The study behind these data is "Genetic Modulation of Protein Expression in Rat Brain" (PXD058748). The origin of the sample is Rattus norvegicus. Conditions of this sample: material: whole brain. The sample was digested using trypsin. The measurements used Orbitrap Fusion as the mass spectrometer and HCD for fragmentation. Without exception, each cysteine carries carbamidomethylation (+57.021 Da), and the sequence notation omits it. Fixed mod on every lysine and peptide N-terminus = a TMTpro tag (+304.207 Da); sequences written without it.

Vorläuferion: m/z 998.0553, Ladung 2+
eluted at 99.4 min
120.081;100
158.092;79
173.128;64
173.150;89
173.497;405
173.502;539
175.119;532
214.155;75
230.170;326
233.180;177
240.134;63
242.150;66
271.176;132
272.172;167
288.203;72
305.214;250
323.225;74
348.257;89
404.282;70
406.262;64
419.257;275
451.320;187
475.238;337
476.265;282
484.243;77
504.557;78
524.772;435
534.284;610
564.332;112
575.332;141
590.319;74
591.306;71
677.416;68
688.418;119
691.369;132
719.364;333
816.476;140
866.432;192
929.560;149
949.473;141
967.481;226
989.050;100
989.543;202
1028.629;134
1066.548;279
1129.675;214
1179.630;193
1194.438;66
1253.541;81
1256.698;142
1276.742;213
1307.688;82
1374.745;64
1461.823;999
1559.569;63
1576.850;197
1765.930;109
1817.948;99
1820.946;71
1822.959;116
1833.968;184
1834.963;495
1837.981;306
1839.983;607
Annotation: 175.119 -> y1 +R, 288.203 -> y2 +L, 476.265 -> y4 +GM, 575.332 -> y5 +V, 688.418 -> y6 +L, 816.476 -> y7 +Q, 929.560 -> y8 +I, 1028.629 -> y9 +V, 1129.675 -> y10 +T, 1276.742 -> y11 +F, 1461.823 -> y13 +GQ, 419.257 -> b1 +N, 534.284 -> b2 +D, 591.306 -> b3 +G, 719.364 -> b4 +Q, 866.432 -> b5 +F, 967.481 -> b6 +T, 1066.548 -> b7 +V, 1179.630 -> b8 +I, 1307.688 -> b9 +Q, 158.092 -> y1-NH3, 271.176 -> y2-NH3, 949.473 -> b6-H2O, 691.369 -> a4, 989.050 -> prec-H2O(2+), 989.543 -> prec-NH3(2+), 214.155 -> internal-IQ-CO, 242.150 -> internal-IQ, 120.081 -> imm(F), 305.214 -> whole tag
Match: NDGQFTVIQLVGMLR
Probability correct: 99%
PTMs: only the fixed ones
Elemental formula: C82[13C]7H148N22[15N]2O25S
Monoisotopic mass: 1994.0944 Da
Error: +0.8 ppm
Matched intensity: 52%
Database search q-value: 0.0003
Measured neutral mass: 1994.096 Da
Residues the ladder does not order: G12-M13